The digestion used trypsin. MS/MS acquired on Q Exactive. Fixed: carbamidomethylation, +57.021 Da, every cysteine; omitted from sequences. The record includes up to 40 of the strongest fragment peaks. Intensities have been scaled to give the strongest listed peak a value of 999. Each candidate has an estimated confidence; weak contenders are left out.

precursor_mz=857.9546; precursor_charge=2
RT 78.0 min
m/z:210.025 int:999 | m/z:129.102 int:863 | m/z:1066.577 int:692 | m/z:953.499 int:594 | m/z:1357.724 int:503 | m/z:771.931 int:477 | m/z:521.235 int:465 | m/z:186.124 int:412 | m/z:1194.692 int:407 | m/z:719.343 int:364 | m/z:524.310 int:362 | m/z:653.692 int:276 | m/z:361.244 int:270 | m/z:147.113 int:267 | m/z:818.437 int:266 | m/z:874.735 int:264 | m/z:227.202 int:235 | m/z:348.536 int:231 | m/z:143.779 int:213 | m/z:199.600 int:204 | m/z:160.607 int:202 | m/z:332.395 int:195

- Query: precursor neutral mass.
  First m/z − 1.00728, then × 2: 1713.895 Da.

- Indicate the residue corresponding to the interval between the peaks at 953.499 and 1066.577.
  Gap of 113.078 observed, consistent with residue mass 113.084 for leucine or isoleucine (L/I).

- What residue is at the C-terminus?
  The residue is lysine (K).

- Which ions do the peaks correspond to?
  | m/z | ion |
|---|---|
| 129.102 | y1-H2O+ |
| 147.113 | y1+ |
| 186.124 | GK internal |
| 361.244 | y3+ |
| 521.235 | b5+ |
| 524.310 | y4+ |
| 719.343 | b13-H2O++ |
| 771.931 | y13++ |
| 953.499 | y8+ |
| 1066.577 | y9+ |
| 1194.692 | y10+ |
| 1357.724 | y11+ |

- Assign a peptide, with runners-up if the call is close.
  GDGKYKITVNDYTIK - confident

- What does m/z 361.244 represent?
  m/z 361.244 corresponds to y3+, i.e. the last 3 residues (TIK), charge 1+.

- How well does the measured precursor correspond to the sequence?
  The m/z should be 857.9542 in theory, so the error is +0.5 ppm.

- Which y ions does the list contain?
  y1, y3, y4, y8, y9, y10, y11 and y13.